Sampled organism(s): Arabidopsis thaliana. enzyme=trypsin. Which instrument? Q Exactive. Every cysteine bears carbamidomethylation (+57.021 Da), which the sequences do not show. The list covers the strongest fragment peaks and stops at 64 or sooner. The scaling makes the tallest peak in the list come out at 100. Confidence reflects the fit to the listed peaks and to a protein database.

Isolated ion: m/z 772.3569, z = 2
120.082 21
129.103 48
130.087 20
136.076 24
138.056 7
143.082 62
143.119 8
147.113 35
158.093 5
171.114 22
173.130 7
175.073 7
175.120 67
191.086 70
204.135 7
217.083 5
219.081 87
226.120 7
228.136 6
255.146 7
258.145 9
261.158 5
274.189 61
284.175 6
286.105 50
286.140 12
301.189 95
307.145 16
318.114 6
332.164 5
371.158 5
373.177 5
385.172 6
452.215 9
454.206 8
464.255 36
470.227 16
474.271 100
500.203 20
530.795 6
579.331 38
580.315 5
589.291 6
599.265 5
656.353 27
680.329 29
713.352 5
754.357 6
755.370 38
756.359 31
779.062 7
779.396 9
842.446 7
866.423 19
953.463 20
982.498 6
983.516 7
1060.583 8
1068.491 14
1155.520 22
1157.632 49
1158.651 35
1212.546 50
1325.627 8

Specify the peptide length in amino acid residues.
It has 15 residues.

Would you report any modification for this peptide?
Modifications to report: none.

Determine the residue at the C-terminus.
Lysine [K].

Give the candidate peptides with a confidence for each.
SMLGSDSSVTDYPGK
Estimated confidence: almost certain

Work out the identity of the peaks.
y1-H2O 129.103
y1-NH3 130.087
immonium Y 136.076
y1 147.113
a2 191.086
y2 204.135
b2 219.081
LGS internal 258.145
y3 301.189
b3 332.164
y4 464.255
y6 680.329
y7 779.396
y8 866.423
y9 953.463
y10 1068.491
y11 1155.520
y12 1212.546
y13 1325.627